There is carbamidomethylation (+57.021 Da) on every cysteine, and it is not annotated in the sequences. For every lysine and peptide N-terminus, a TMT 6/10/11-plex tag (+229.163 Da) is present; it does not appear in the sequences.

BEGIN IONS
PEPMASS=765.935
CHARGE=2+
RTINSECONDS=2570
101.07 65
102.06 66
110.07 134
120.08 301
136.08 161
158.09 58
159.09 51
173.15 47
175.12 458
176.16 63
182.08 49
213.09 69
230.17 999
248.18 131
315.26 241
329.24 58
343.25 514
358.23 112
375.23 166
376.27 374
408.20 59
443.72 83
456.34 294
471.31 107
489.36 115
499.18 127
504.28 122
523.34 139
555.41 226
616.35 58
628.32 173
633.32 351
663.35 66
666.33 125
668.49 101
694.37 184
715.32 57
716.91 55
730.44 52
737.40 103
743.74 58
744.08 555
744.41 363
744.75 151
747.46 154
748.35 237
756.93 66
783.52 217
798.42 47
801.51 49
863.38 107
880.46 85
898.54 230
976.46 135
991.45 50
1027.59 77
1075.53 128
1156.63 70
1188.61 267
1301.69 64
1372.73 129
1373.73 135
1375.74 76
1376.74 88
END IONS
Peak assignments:
| m/z | ion |
|---|---|
| 175.12 | y1 +R |
| 375.23 | y3 +SI |
| 504.28 | y4 +E |
| 633.32 | y5 +E |
| 748.35 | y6 +D |
| 863.38 | y7 +D |
| 976.46 | y8 +I |
| 1075.53 | y9 +V |
| 1188.61 | y10 +L |
| 343.25 | b1 +I |
| 456.34 | b2 +L |
| 555.41 | b3 +V |
| 668.49 | b4 +I |
| 783.52 | b5 +D |
| 898.54 | b6 +D |
| 1027.59 | b7 +E |
| 1156.63 | b8 +E |
| 158.09 | y1-NH3 |
| 315.26 | a1 |
| 756.93 | precursor-H2O(2+) |
| 102.06 | Imm-E |
| 230.17 | intact tag |
Rank 1: ILVIDDEESIR
Conf.: firm
Calculated mass: 1529.8504 Da
Explained intensity: 50%
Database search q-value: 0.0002

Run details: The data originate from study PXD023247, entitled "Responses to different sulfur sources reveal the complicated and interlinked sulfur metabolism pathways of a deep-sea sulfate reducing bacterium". The sample comes from Oceanidesulfovibrio marinus. Sample conditions: run type: fraction series; strain: CS1; material: cells. Digestion enzyme: trypsin. MS2 spectra: HCD, acquired on Q Exactive Plus.